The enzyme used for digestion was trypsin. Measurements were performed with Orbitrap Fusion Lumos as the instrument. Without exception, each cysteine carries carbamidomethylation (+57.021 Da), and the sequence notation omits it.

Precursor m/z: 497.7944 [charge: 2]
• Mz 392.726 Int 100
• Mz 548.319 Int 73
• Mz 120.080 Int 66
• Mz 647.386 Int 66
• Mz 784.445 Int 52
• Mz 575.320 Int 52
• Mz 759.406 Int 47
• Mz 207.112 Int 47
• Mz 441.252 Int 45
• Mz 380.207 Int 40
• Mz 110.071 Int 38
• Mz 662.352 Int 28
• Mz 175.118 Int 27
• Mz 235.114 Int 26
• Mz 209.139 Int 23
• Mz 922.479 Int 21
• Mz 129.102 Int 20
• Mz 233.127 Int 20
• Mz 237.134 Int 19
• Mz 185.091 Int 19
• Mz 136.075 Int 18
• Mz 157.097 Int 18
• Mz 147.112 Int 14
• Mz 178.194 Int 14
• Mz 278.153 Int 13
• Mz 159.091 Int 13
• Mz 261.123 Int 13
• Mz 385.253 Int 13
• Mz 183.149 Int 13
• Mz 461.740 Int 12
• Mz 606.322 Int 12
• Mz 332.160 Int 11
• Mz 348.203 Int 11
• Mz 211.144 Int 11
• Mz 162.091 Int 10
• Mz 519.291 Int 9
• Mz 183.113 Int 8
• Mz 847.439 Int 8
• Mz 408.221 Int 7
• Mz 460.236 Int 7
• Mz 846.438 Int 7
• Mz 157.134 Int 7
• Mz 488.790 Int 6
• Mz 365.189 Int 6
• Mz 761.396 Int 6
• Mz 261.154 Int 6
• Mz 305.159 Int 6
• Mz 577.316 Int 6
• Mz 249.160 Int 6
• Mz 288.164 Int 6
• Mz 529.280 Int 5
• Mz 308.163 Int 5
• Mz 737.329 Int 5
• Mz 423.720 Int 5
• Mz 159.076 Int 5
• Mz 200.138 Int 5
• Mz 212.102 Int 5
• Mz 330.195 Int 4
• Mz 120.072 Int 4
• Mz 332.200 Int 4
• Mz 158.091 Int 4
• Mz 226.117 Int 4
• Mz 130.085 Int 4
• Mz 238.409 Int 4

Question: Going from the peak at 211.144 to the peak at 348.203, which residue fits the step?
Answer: The peaks are 137.059 apart, matching histidine (H) with residue mass 137.059.

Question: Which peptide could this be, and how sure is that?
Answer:
  LPHVYPIR, 0.99

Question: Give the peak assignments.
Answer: imm(H) = 110.071, imm(Y) = 136.075, y1-NH3 = 158.091, y1 = 175.118, a2 = 183.149, int(HV-CO) = 209.139, b2 = 211.144, int(YP-CO) = 233.127, int(HV) = 237.134, int(YP) = 261.123, b3-H2O = 330.195, b3 = 348.203, y3 = 385.253, y6(2+) = 392.726, y7(2+) = 441.252, precursor-H2O(2+) = 488.790, y4 = 548.319, y5 = 647.386, y6 = 784.445

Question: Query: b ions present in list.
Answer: b2 and b3.

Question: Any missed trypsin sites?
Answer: No, none.

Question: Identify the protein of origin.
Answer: Long-chain fatty acid transport protein 1 (SLC27A1, Q6PCB7), residues 413 to 420.